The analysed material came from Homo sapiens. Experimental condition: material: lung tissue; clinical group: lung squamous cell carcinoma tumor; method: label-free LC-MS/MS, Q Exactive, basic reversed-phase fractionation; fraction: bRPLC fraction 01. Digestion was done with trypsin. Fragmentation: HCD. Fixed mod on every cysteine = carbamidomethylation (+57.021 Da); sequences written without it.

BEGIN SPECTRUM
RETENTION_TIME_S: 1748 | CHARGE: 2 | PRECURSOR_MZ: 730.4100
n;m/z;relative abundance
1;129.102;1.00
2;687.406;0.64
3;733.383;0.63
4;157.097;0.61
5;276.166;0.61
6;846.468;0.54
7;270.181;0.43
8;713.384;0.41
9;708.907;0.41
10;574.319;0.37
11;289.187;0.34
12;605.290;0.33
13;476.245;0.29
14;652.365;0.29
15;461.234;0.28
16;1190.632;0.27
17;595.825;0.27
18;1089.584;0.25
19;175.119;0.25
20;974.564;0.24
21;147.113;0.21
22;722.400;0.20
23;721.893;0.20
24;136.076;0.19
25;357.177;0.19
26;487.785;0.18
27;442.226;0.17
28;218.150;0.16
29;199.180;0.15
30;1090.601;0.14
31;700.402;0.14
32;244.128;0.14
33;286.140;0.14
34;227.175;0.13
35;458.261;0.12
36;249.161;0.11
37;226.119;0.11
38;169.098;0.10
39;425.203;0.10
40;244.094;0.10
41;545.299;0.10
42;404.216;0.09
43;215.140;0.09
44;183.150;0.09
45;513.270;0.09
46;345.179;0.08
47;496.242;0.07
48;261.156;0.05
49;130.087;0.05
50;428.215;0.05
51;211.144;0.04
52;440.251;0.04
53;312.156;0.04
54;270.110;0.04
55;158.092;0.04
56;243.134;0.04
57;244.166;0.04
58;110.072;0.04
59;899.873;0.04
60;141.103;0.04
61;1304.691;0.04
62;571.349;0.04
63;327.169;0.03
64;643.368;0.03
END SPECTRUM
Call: [+43.0058]-ILTDKLKEAETR
Conf.: high, 99%
Modifications: carbamylation on the N-terminus | Cleavages seen: 10 of 11 | Protein: Tropomyosin alpha-3 chain (TPM3, P06753) | Precursor neutral mass: 1458.805 Da | Residues the ladder does not order: A9-E10
Ion assignments: 129.102 [a1] | 157.097 [b1] | 158.092 [y1-NH3] | 175.119 [y1] | 215.140 [internal LT] | 244.128 [internal DK] | 270.181 [b2] | 276.166 [y2] | 327.169 [internal TDK-H2O] | 345.179 [internal TDK] | 458.261 [internal LTDK] | 476.245 [y4] | 487.785 [y8²⁺] | 545.299 [y9²⁺] | 595.825 [y10²⁺] | 605.290 [y5] | 652.365 [y11²⁺] | 721.893 [p-NH3²⁺] | 722.400 [p-NH3²⁺ M+1] | 733.383 [y6] | 846.468 [y7] | 974.564 [y8] | 1089.584 [y9] | 1190.632 [y10]